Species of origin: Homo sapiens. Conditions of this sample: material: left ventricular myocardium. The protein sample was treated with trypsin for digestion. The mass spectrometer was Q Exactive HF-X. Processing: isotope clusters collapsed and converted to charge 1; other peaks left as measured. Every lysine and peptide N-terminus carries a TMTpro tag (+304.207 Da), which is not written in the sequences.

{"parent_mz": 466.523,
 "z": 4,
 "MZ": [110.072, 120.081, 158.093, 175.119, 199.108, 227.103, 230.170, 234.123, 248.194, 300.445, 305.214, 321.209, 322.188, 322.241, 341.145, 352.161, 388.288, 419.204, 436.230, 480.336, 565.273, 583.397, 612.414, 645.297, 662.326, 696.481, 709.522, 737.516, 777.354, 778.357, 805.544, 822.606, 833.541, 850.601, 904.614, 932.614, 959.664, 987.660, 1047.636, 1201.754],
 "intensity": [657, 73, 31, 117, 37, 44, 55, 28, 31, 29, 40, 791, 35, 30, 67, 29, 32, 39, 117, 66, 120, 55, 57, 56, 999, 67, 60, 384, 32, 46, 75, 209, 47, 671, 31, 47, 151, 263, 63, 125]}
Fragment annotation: 175.12 y1 +R, 322.19 y2 +F, 436.23 y3 +N, 565.27 y4 +E, 662.33 y5 +P, 777.35 y6 +D, 737.52 b1 +K, 850.60 b2 +L, 987.66 b3 +H, 1201.75 b5 +VD, 158.09 y1-NH3, 419.20 y3-NH3, 645.30 y5-NH3, 709.52 a1, 822.61 a2, 959.66 a3, 199.11 internal PE-CO, 227.10 internal PE, 341.15 internal PEN, 352.16 internal HVD, 110.07 imm(H), 120.08 imm(F), 305.21 tag ion
Candidate: KLHVDPENFR
Reliability: 99%
Alternative assignments: none found
Chemical formula: C72[13C]14H137N19[15N]4O22
Monoisotopic mass: 1862.0660 Da
Backbone bonds with an ion: 9 of 9
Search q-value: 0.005
Precursor neutral mass: 1862.063 Da
Peptide ends: one end was not made by the enzyme